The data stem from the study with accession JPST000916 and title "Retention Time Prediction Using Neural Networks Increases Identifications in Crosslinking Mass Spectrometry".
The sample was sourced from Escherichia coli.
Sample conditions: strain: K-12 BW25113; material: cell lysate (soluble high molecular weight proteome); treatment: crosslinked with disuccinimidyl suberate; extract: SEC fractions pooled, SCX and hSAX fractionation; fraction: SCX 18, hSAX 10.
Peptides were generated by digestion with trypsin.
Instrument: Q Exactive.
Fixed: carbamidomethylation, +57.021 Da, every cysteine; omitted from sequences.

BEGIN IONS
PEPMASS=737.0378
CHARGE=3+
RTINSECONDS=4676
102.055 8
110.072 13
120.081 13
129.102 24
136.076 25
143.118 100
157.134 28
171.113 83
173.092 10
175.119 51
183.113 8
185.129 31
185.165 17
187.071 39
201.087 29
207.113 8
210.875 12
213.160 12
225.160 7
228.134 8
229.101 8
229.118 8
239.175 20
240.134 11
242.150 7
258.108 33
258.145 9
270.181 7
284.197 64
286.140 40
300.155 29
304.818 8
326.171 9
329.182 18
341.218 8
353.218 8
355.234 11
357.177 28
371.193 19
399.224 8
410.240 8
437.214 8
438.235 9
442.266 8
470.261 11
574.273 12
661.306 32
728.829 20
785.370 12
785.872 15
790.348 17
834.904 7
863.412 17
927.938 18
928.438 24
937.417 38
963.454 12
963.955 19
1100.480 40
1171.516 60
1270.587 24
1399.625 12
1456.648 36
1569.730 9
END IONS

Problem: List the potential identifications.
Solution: GLLAEGVLGEVAYFESHFDR 0.99

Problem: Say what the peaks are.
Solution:
y1	175.119
y3	437.214
y4	574.273
y5	661.306
y6	790.348
y7	937.417
y8	1100.480
y9	1171.516
y10	1270.587
y11	1399.625
y12	1456.648
y12^2+	728.829
y13	1569.730
y13^2+	785.370
y14^2+	834.904
y15^2+	863.412
y16^2+	927.938
y17^2+	963.454
b2	171.113
b3	284.197
b4	355.234
a2	143.118
internal LA-CO	157.134
internal AE-CO	173.092
internal LA	185.129
internal VL-CO	185.165
internal EG	187.071
internal AE	201.087
internal VL	213.160
internal EV	229.118
internal AEG	258.108
internal GVL	270.181
internal EGV	286.140
internal LGE	300.155
internal AEGV	357.177
internal LAEG	371.193
internal EGVL	399.224
immonium E	102.055
immonium H	110.072
immonium F	120.081
immonium Y	136.076
y13^2+ iso1	785.872
y16^2+ iso1	928.438
y17^2+ iso1	963.955